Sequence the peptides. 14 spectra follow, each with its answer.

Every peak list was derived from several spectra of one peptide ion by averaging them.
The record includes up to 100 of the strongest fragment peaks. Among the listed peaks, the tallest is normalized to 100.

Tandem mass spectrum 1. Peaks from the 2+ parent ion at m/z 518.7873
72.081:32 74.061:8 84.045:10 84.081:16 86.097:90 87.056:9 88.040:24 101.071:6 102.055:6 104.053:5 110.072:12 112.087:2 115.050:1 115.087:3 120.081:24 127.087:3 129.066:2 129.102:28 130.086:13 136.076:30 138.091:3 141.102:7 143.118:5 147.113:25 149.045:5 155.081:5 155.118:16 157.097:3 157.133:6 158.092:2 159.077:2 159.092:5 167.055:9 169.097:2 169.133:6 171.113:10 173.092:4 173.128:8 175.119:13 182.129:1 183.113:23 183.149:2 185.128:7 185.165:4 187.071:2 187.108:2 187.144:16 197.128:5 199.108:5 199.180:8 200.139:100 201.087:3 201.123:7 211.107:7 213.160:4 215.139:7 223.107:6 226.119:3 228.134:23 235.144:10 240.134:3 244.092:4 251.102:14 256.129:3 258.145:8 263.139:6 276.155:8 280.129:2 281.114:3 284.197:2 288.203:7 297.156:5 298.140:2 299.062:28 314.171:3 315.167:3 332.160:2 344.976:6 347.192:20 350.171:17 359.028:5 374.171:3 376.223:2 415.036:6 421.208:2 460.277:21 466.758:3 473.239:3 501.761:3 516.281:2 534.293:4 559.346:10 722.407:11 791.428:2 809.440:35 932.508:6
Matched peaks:
147.113	y1
276.155	y2
347.192	y3
460.277	y4
559.346	y5
722.407	y6
809.440	y7
228.134	b2
315.167	b3
129.102	y1-H2O
130.086	y1-NH3
258.145	y2-H2O
791.428	y7-H2O
211.107	b2-NH3
297.156	b3-H2O
298.140	b3-NH3
87.056	a1
200.139	a2
157.133	internal LA-CO
173.092	internal AE-CO
173.128	internal LS-CO
183.113	internal LS-H2O
185.128	internal LA
185.165	internal VL-CO
201.087	internal AE
201.123	internal LS
213.160	internal VL
223.107	internal SY-CO
235.144	internal YV-CO
251.102	internal SY
263.139	internal YV
284.197	internal VLA
314.171	internal LAE
332.160	internal SYV-H2O
350.171	internal SYV
376.223	internal YVL
72.081	imm(V)
84.045	imm(E-H2O)
84.081	imm(K-NH3)
86.097	imm(L/I)
102.055	imm(E)
136.076	imm(Y)
Best match: NLSYVLAEK
Probability correct: 99%
Theoretical neutral mass: 1035.5601 Da; Taxon: Escherichia coli

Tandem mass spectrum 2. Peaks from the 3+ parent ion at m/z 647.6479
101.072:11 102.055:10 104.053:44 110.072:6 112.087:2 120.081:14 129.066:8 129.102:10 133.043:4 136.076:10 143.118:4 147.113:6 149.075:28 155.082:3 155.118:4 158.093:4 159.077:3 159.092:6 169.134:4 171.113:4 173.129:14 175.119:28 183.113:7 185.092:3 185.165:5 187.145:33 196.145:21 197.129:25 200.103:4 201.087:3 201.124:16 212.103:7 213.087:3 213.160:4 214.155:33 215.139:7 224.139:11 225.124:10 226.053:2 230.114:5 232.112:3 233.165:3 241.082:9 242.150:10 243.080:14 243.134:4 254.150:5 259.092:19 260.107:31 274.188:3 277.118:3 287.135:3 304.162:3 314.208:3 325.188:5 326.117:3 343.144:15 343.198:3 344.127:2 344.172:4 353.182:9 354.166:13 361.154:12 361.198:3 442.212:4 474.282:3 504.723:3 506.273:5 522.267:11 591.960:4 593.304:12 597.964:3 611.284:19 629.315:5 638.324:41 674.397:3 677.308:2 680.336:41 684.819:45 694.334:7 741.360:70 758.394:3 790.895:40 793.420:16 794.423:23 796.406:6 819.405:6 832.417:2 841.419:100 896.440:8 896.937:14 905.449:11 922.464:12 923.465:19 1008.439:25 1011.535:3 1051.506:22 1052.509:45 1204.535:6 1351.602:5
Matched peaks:
175.119	y1
274.188	y2
694.334	y5
1008.439	y8
504.723	y8++
611.284	y10++
684.819	y11++
741.360	y12++
790.895	y13++
841.419	y14++
905.449	y15++
260.107	b2
361.154	b3
158.093	y1-NH3
677.308	y5-NH3
1204.535	y10-NH3
1351.602	y11-NH3
832.417	y14-H2O++
896.440	y15-H2O++
896.937	y15-NH3++
243.080	b2-NH3
343.144	b3-H2O
344.127	b3-NH3
442.212	b4-H2O
232.112	a2
155.082	internal PG
173.129	internal TV-CO
183.113	internal TV-H2O
185.165	internal VI-CO
201.124	internal TV
212.103	internal QT-H2O
213.160	internal VI
230.114	internal QT
314.208	internal TVI
361.198	internal FGR
474.282	internal IFGR
101.072	imm(Q)
104.053	imm(M)
112.087	imm(R-NH3)
120.081	imm(F)
133.043	imm(C(cam))
136.076	imm(Y)
Best match: MQTVIFGRPGC[+57.0215]PYC[+57.0215]VR
Probability correct: 99%
Theoretical neutral mass: 1939.9219 Da

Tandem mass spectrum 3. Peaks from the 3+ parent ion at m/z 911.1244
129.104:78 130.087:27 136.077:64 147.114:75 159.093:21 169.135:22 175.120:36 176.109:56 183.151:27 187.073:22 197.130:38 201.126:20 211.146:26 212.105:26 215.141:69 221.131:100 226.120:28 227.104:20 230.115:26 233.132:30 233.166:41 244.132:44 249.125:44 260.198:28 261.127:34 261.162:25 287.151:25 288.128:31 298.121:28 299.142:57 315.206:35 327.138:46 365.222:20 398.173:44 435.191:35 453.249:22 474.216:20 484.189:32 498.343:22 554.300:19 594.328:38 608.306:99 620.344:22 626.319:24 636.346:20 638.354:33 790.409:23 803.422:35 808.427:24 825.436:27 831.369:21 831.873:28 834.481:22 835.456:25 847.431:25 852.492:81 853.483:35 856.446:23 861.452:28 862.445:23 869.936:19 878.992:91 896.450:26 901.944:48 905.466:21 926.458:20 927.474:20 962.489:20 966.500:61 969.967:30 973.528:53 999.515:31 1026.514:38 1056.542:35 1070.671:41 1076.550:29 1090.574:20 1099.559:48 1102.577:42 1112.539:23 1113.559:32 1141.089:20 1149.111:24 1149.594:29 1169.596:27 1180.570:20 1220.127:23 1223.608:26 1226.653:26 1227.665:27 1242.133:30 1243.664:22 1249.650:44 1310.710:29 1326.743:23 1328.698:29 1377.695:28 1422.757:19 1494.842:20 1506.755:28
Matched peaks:
175.120	y1
803.422	y7
973.528	y9
1102.577	y10
1249.650	y11
1377.695	y13
1506.755	y14
901.944	y16-H2O++
966.500	y17-NH3++
905.466	parent-NH3+++
159.093	imm(W)
Best match: NLNPEKSKQWEGAFEGLTAGVNWR
Probability correct: 90%
Theoretical neutral mass: 2730.3514 Da

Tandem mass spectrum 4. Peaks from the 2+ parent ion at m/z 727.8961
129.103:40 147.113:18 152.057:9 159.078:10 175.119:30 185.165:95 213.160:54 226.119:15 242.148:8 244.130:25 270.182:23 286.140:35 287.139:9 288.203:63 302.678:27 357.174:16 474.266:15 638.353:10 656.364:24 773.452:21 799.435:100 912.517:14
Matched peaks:
175.119	y1
288.203	y2
474.266	y4
799.435	y7
912.517	y8
656.364	b6
638.353	b6-H2O
159.078	a2
244.130	internal DK
Best match: N[+0.9840]ALDKIPLDADLR
Probability correct: 90%
Theoretical neutral mass: 1453.7777 Da; Taxon: Escherichia coli

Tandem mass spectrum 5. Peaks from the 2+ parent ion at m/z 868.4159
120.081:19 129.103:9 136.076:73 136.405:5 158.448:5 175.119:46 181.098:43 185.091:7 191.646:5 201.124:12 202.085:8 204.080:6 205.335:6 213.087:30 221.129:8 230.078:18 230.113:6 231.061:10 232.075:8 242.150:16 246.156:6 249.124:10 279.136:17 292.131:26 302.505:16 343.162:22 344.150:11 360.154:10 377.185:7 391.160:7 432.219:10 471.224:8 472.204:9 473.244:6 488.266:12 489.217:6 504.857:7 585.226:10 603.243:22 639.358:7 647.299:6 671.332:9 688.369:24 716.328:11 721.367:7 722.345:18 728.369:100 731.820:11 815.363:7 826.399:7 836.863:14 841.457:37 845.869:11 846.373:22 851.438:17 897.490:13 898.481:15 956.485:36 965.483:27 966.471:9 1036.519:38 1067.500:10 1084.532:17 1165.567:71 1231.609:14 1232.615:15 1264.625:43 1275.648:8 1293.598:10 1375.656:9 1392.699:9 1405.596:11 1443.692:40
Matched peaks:
175.119	y1
246.156	y2
488.266	y4
688.369	y6
851.438	y7
965.483	y8
1036.519	y9
1165.567	y10
1264.625	y11
1392.699	y12
231.061	b2
344.150	b3
472.204	b4
471.224	y4-NH3
1375.656	y12-NH3
136.076	imm(Y)
966.471	y8 iso1
Best match: N[+0.9840]DLQVEANYSINQAR
Probability correct: 99%
Theoretical neutral mass: 1734.8173 Da

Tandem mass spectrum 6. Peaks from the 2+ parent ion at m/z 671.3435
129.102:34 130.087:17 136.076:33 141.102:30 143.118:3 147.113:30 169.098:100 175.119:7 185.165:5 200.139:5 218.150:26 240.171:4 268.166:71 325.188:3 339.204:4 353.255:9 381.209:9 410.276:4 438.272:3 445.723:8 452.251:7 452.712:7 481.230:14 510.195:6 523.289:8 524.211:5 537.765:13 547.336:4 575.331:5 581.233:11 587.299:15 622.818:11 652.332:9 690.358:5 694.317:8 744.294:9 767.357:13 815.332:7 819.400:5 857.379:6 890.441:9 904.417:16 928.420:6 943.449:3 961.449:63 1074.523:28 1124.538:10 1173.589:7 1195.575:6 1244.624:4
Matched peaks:
147.113	y1
218.150	y2
381.209	y3
452.251	y4
523.289	y5
652.332	y6
767.357	y7
904.417	y8
452.712	y8++
1074.523	y10
537.765	y10++
1173.589	y11
587.299	y11++
1244.624	y12
622.818	y12++
169.098	b2
268.166	b3
438.272	b5
575.331	b6
690.358	b7
819.400	b8
890.441	b9
445.723	b9++
1124.538	b11
1195.575	b12
129.102	y1-H2O
130.087	y1-NH3
200.139	y2-H2O
141.102	a2
240.171	a3
410.276	a5
547.336	a6
136.076	imm(Y)
Best match: PAVLGHDEAAYAK
Probability correct: 99%
Theoretical neutral mass: 1340.6725 Da

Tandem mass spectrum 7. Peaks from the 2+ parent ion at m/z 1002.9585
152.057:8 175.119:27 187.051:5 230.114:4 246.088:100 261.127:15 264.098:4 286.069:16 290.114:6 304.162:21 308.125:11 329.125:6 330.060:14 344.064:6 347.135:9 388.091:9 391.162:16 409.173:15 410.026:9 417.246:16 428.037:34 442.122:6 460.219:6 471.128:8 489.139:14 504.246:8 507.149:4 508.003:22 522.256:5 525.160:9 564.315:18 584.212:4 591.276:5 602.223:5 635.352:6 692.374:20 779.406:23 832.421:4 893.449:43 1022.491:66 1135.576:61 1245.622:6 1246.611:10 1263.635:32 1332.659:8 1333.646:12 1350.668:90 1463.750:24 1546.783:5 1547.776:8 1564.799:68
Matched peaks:
175.119	y1
304.162	y2
417.246	y3
564.315	y4
635.352	y5
692.374	y6
779.406	y7
893.449	y8
1022.491	y9
1135.576	y10
1263.635	y11
1350.668	y12
1463.750	y13
1564.799	y14
1245.622	y11-H2O
1246.611	y11-NH3
1332.659	y12-H2O
1333.646	y12-NH3
1546.783	y14-H2O
1547.776	y14-NH3
230.114	internal QT
Best match: MT[+79.9663]QTLSQLENSGAFIER
Probability correct: 85%
Alternative assignments: MTQT[+79.9663]LSQLENSGAFIER - 10%
Localization is not certain.
Theoretical neutral mass: 2003.9024 Da; Taxon: Escherichia coli

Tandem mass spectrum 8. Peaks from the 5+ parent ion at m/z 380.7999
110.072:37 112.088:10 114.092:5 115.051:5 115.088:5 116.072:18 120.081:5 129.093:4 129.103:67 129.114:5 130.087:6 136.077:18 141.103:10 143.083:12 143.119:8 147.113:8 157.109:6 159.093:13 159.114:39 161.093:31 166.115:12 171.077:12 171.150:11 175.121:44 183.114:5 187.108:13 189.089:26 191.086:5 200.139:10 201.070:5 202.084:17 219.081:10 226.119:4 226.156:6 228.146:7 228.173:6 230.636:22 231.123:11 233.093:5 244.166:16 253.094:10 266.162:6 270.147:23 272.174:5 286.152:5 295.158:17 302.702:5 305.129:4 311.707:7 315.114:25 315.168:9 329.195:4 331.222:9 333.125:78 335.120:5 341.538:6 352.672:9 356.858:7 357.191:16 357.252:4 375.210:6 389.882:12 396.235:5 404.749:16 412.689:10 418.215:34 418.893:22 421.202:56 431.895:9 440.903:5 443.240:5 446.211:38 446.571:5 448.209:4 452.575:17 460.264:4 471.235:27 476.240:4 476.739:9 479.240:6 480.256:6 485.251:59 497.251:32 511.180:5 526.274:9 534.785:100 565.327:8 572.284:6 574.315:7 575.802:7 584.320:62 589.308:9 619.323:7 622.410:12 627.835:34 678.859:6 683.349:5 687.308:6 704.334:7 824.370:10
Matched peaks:
175.121	y1
331.222	y2
166.115	y2++
460.264	y3
230.636	y3++
589.308	y4
295.158	y4++
704.334	y5
352.672	y5++
421.202	y6++
485.251	y7++
534.785	y8++
356.858	y8+++
584.320	y9++
389.882	y9+++
627.835	y10++
418.893	y10+++
452.575	y11+++
219.081	b2
333.125	b3
446.211	b4
157.109	y1-H2O
443.240	y3-NH3
572.284	y4-NH3
286.152	y4-H2O++
687.308	y5-NH3
824.370	y6-NH3
412.689	y6-NH3++
476.240	y7-H2O++
476.739	y7-NH3++
526.274	y8-NH3++
575.802	y9-NH3++
619.323	y10-NH3++
201.070	b2-H2O
315.114	b3-H2O
191.086	a2
305.129	a3
418.215	a4
159.114	internal SV-CO
161.093	internal TS-CO
171.077	internal TS-H2O
187.108	internal SV
189.089	internal TS
202.084	internal SN
228.173	internal VK
253.094	internal HD
266.162	internal KH
315.168	internal SNL
480.256	internal VKHD
511.180	internal HDEE
110.072	imm(H)
112.088	imm(R-NH3)
129.114	imm(R)
Best match: MSNLVTSVVKHDEERR
Probability correct: 99%
Theoretical neutral mass: 1898.9632 Da; Taxon: Escherichia coli

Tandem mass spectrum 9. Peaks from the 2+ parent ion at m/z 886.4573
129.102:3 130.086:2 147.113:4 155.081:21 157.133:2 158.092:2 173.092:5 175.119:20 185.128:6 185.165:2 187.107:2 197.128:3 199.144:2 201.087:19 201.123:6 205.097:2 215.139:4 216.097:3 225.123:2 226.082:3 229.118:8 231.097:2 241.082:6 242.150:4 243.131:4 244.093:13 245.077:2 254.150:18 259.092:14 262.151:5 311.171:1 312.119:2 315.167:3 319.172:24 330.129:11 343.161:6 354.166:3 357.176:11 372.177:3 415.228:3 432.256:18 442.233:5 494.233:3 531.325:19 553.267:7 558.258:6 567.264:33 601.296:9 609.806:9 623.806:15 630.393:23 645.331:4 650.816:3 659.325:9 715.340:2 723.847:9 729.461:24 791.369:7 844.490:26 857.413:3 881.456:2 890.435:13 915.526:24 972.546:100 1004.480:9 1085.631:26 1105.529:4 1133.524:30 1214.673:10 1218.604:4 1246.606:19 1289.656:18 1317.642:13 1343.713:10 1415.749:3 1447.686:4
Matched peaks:
175.119	y1
262.151	y2
319.172	y3
432.256	y4
531.325	y5
630.393	y6
729.461	y7
844.490	y8
915.526	y9
972.546	y10
1085.631	y11
1214.673	y12
1343.713	y13
245.077	b2
158.092	y1-NH3
415.228	y4-NH3
157.133	internal LA-CO
173.092	internal AE-CO
185.128	internal LA
199.144	internal VV
201.087	internal AE
215.139	internal EL-CO
225.123	internal EL-H2O
231.097	internal EE-CO
241.082	internal EE-H2O
242.150	internal LGA
243.131	internal EL
244.093	internal GAD
259.092	internal EE
312.119	internal AEE-H2O
330.129	internal AEE
343.161	internal GADV
354.166	internal EEL-H2O
357.176	internal LGAD
372.177	internal EEL
Best match: N[+0.9840]ELAEELGADVVVIGSR
Probability correct: 99%
Theoretical neutral mass: 1770.9000 Da; Taxon: Escherichia coli

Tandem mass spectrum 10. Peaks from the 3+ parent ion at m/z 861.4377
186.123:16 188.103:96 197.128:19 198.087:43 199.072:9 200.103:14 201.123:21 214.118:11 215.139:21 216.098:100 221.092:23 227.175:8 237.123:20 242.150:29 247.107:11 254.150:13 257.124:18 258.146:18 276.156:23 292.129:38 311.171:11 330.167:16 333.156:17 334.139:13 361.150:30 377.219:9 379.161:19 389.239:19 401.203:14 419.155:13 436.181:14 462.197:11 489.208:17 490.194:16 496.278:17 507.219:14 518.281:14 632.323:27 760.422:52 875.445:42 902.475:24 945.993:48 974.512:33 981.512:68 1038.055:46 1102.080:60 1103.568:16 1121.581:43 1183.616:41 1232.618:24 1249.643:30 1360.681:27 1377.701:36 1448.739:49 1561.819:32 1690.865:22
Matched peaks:
276.156	y2
389.239	y3
518.281	y4
632.323	y5
760.422	y6
875.445	y7
974.512	y8
1121.581	y9
1249.643	y10
1377.701	y11
1448.739	y12
1561.819	y13
1690.865	y14
902.475	y15++
945.993	y16++
981.512	y17++
1038.055	y18++
1102.080	y20++
1183.616	y21++
258.146	y2-H2O
1103.568	y9-H2O
1232.618	y10-NH3
1360.681	y11-NH3
199.072	b2-H2O
419.155	b4-H2O
490.194	b5-H2O
200.103	internal AQ
201.123	internal SL
221.092	internal YG
242.150	internal GAL
257.124	internal QQ
292.129	internal YGA
330.167	internal SLE
401.203	internal ASLE
Best match: N[+0.9840]TYGALASLELAQQFVDKNELEK
Probability correct: 99%
Theoretical neutral mass: 2581.2912 Da; Taxon: Escherichia coli

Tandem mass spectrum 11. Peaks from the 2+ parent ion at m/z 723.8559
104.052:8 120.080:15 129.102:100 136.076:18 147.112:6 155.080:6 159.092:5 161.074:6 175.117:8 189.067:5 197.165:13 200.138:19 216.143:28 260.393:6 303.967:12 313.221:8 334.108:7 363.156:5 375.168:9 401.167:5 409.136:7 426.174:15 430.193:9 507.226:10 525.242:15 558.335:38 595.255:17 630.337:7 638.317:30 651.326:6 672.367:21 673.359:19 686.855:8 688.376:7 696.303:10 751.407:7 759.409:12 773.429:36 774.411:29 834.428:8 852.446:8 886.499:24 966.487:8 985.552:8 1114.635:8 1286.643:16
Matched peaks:
595.255	y6
696.303	y7
426.174	b4
525.242	b5
751.407	b7
507.226	b5-H2O
375.168	internal PGYG
104.052	imm(M)
136.076	imm(Y)
Best match: NSHSVIITPGYGMA
Probability correct: 90%
Theoretical neutral mass: 1445.6973 Da; Taxon: Escherichia coli

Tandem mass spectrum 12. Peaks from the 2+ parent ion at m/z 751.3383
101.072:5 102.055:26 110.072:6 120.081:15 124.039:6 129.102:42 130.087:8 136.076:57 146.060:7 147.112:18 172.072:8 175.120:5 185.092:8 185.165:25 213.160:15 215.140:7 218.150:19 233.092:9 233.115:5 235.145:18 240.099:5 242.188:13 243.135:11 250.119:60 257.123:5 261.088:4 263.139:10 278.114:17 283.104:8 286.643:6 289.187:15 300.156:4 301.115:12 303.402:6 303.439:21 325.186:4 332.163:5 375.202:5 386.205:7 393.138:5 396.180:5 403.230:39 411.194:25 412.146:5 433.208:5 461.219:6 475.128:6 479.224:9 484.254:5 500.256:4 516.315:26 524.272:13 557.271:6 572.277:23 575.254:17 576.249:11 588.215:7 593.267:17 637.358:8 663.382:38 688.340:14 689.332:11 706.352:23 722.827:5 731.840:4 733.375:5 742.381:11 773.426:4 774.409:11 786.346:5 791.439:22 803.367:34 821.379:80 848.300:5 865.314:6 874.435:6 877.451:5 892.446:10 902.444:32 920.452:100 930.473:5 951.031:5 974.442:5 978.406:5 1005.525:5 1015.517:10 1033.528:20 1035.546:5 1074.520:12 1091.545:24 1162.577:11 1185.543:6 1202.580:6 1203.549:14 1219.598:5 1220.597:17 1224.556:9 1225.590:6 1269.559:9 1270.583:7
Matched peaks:
233.115	y2
396.180	y3
524.272	y4
637.358	y5
1224.556	y10
278.114	b2
393.138	b3
865.314	b7
978.406	b8
1269.559	b10
1091.545	y9-H2O
261.088	b2-NH3
848.300	b7-NH3
250.119	a2
102.055	imm(E)
136.076	imm(Y)
1270.583	b10 iso1
Best match: NYDDEDILKYVD
Probability correct: 99%
Theoretical neutral mass: 1500.6620 Da

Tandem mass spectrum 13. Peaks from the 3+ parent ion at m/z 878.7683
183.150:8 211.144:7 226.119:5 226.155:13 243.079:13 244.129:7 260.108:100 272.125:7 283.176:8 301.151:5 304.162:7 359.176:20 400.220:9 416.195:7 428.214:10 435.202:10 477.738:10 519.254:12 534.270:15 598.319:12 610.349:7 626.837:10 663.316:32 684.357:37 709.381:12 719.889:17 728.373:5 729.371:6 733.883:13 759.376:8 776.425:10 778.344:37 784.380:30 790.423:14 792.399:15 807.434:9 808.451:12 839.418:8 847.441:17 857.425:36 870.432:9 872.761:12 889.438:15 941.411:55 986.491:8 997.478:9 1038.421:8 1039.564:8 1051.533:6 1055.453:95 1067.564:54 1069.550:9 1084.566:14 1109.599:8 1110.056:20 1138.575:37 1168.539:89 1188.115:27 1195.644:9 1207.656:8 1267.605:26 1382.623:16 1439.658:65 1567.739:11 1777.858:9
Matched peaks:
304.162	y2
435.202	y3
534.270	y4
663.316	y5
778.344	y6
941.411	y7
1055.453	y8
1168.539	y9
1267.605	y10
1382.623	y11
1439.658	y12
1567.739	y13
784.380	y13++
1777.858	y15
889.438	y15++
997.478	y17++
1110.056	y19++
1138.575	y20++
759.376	y20+++
1188.115	y21++
792.399	y21+++
260.108	b2
359.176	b3
416.195	b4
728.373	b7
857.425	b8
477.738	b9++
1067.564	b10
1195.644	b11
598.319	b11++
626.837	b12++
684.357	b13++
733.883	b14++
790.423	b15++
847.441	b16++
986.491	b18++
1038.421	y8-NH3
243.079	b2-NH3
839.418	b8-H2O
1039.564	a10
872.761	parent-H2O+++
183.150	internal PI-CO
211.144	internal PI
226.155	internal PK
272.125	internal GDV
283.176	internal GPK
301.151	internal KGD
400.220	internal KGDV
610.349	internal PIKGDV
Best match: MQVGPKSEPIKGDVLNYDEVMER
Probability correct: 99%
Theoretical neutral mass: 2633.2829 Da; Taxon: Escherichia coli

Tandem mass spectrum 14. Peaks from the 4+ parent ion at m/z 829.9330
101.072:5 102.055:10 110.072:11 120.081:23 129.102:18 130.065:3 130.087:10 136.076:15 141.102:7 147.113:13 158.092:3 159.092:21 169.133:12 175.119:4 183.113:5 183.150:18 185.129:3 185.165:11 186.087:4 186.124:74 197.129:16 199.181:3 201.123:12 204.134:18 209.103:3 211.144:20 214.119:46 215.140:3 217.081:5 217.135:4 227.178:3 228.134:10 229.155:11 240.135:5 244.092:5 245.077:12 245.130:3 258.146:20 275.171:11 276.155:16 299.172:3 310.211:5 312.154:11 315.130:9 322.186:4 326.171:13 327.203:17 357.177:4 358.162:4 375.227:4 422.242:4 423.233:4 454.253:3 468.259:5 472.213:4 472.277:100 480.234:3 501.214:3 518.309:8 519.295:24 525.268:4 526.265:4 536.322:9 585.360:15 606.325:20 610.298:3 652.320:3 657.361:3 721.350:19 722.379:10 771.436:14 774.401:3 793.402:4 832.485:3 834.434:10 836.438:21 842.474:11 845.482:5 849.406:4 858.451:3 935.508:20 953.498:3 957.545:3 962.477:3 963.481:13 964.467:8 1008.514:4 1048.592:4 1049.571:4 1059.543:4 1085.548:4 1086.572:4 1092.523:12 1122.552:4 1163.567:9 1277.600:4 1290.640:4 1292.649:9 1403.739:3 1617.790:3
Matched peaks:
147.113	y1
204.134	y2
275.171	y3
422.242	y4
519.295	y5
606.325	y6
721.350	y7
834.434	y8
963.481	y9
1092.523	y10
1163.567	y11
214.119	b2
327.203	b3
129.102	y1-H2O
130.087	y1-NH3
258.146	y3-NH3
793.402	y15-H2O++
525.268	b5-H2O
186.124	a2
310.211	internal PIV
357.177	internal AEGV
358.162	internal EID
480.234	internal GVHW
102.055	imm(E)
110.072	imm(H)
120.081	imm(F)
159.092	imm(W)
Best match: NVISELLAEGVHWPAPIVIN[+0.9840]AEEIDSPFAGK
Probability correct: 90%
Theoretical neutral mass: 3315.7027 Da; Taxon: Escherichia coli

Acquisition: The sample is from Escherichia coli. Frag. method: HCD.